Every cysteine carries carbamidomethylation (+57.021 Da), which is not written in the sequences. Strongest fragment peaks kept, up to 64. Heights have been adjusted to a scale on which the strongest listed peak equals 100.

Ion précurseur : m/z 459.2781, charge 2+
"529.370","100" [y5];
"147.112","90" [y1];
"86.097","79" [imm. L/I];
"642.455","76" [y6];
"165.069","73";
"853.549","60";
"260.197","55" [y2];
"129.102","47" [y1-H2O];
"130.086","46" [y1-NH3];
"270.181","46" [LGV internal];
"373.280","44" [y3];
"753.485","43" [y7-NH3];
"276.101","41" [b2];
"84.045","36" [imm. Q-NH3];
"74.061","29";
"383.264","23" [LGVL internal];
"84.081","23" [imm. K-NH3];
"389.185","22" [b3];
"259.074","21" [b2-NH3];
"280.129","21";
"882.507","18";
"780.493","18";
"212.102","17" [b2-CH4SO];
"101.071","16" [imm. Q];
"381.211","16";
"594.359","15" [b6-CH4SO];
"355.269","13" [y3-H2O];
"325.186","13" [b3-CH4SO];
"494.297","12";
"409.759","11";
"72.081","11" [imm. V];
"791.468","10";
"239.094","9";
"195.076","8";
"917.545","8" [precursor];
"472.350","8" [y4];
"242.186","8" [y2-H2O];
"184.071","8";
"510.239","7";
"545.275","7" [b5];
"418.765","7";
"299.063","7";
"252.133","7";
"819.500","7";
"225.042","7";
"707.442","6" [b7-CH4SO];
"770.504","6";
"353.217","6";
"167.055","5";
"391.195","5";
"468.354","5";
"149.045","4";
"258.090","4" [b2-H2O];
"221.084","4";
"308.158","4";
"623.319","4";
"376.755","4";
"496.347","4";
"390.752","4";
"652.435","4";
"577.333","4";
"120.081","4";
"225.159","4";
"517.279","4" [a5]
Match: M(+15.99)QLGVLLK
Confidence in the match: very strong, 99%
Modified residues: oxidation on M1; Formula: C41H76N10O11S; Monoisotopic mass: 916.5416 Da; Precursor error: +0.1 ppm; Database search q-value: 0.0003; Order not fixed by the main ion series: M1-Q2

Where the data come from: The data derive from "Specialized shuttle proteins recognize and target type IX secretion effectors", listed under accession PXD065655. Sample source (organism): Flavobacterium johnsoniae. Cells cross-linked with DSSO, lysed in DDM, anti-GFP agarose pull-down, short SDS-PAGE stacking, in-gel trypsin digest; nanoLC C18 50 cm, Q Exactive Plus, data-dependent top-10 HCD, label-free quantification. Sample conditions: strain: CJ1827 (streptomycin-resistant derivative of ATCC 17061); material: cell lysate; medium: Casitone Yeast Extract (CYE); extract: anti-GFP co-immunoprecipitation after DSSO cross-linking. For digestion, trypsin was used. Acquisition instrument: Q Exactive Plus. Fragment peaks have been charge-reduced to 1+ wherever their charge could be determined.